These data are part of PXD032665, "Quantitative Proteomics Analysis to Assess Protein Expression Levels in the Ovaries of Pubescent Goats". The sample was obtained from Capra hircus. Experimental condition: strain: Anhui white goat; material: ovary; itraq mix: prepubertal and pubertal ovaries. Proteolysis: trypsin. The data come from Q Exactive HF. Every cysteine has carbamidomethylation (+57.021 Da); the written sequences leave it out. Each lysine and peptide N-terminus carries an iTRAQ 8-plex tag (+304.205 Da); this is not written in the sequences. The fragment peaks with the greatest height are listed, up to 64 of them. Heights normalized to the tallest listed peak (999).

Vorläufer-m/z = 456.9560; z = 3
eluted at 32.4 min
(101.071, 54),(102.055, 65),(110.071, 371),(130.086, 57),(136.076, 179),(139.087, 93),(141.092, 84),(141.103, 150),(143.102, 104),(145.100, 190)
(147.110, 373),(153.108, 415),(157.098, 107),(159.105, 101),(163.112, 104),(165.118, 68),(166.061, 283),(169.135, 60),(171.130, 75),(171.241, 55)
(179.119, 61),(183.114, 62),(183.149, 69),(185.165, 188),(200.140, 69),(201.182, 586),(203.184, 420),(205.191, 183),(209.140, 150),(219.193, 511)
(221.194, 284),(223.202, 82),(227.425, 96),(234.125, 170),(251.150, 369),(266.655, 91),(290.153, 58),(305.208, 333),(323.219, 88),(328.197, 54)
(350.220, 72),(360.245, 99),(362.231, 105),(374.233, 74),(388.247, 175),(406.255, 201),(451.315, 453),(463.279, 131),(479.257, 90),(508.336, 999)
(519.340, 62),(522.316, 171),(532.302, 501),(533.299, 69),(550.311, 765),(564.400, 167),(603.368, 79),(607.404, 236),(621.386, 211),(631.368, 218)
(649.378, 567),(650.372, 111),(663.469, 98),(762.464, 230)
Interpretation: TGSVLVGK
Estimated probability: 99%
Modified residues: only the fixed ones
Chemical formula: C47[13C]14H109N15[15N]2O17
Monoisotopic mass: 1367.8598 Da
Error: -9.9 ppm
Share of listed intensity explained: 37%
Cleavages seen: 7 of 7
Order not shown by the fragments: none
Marked peaks:
ion	m/z
y2	508.336
b3	550.311
b4	649.378
b3-18	532.302
y1	451.315
y3	607.404
b5	762.464
b4-18	631.368
a4	621.386
b1	406.255
a3	522.316
b2	463.279